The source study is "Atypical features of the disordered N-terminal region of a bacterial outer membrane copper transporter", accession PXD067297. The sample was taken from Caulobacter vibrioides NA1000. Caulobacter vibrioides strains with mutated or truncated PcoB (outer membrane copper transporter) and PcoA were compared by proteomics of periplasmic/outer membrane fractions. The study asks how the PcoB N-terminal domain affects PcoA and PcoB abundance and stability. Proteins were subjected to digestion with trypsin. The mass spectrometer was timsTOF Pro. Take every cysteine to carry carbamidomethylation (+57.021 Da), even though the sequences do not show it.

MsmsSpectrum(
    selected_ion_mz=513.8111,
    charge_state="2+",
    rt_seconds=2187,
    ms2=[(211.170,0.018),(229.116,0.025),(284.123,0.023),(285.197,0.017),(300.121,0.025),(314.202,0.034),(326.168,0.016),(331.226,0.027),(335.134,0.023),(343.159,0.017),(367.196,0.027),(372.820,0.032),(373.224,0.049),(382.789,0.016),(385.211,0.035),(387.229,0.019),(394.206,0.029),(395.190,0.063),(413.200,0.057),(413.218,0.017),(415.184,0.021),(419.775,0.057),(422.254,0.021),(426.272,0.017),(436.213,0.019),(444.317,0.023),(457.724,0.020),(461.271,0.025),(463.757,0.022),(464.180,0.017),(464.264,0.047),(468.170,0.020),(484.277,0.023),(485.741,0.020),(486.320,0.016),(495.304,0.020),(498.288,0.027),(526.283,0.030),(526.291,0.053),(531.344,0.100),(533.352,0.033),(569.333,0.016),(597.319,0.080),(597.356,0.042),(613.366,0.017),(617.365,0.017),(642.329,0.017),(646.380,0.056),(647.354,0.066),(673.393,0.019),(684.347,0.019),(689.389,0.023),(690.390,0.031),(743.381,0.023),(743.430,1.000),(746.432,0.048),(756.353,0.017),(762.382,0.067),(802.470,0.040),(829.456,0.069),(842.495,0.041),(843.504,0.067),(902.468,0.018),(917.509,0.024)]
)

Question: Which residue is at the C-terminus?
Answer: Lysine, symbol K.

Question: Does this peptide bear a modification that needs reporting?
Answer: No reportable modification.

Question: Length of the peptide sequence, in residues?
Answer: Number of residues: 10.

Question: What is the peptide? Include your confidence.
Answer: ALVPDSLIAK
Probability correct: 99%

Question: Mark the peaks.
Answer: 444.317 is y4+, 531.344 is y5+, 646.380 is y6+, 743.430 is y7+, 842.495 is y8+, 314.202 is y3-NH3+, 413.200 is internal PDSL, 526.283 is internal PDSLI, 597.319 is internal PDSLIA

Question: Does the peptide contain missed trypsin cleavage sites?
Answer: Count: 0.